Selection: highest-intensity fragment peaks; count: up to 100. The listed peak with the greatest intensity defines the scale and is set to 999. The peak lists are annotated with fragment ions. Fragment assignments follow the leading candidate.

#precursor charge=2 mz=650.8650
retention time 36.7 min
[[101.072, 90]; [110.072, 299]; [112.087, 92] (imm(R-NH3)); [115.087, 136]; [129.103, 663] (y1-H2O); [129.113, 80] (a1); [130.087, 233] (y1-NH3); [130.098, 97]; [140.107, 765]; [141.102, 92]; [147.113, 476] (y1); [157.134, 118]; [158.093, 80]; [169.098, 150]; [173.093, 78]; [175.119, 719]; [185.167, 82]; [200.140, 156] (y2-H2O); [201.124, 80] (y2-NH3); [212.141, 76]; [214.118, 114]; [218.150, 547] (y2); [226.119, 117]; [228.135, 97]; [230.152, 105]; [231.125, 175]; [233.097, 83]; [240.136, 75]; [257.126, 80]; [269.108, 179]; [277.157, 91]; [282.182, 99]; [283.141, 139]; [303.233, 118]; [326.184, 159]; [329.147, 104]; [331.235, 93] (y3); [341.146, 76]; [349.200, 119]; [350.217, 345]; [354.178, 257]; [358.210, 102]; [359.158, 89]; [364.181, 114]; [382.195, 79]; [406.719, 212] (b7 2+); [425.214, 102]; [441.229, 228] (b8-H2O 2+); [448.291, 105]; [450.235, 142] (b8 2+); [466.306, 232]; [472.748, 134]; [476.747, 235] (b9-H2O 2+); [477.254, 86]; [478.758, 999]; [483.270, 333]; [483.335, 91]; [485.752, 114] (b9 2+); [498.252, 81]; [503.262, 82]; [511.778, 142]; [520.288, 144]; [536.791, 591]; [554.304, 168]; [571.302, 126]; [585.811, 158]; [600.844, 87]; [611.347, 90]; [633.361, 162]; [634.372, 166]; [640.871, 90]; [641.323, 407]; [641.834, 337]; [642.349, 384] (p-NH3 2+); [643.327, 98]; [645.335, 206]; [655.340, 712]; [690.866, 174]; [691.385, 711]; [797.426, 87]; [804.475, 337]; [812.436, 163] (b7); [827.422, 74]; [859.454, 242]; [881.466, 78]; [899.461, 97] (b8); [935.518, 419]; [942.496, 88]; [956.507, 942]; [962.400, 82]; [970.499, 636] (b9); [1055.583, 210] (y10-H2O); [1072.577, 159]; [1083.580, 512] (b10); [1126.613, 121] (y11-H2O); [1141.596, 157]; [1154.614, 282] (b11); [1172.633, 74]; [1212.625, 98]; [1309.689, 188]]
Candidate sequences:
1. RAAEEAK(+56.03)SAIAK [40%]
Observed mass: 1299.715 Da

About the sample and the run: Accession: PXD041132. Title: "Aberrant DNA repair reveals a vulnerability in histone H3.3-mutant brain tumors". This sample is of Homo sapiens origin. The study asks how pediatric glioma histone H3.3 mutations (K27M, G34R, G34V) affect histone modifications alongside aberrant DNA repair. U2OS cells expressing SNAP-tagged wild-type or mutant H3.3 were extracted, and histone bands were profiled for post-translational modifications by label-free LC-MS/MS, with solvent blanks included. Peptides were generated by digestion with trypsin. Instrument used: Q Exactive HF. Fragmentation used: HCD.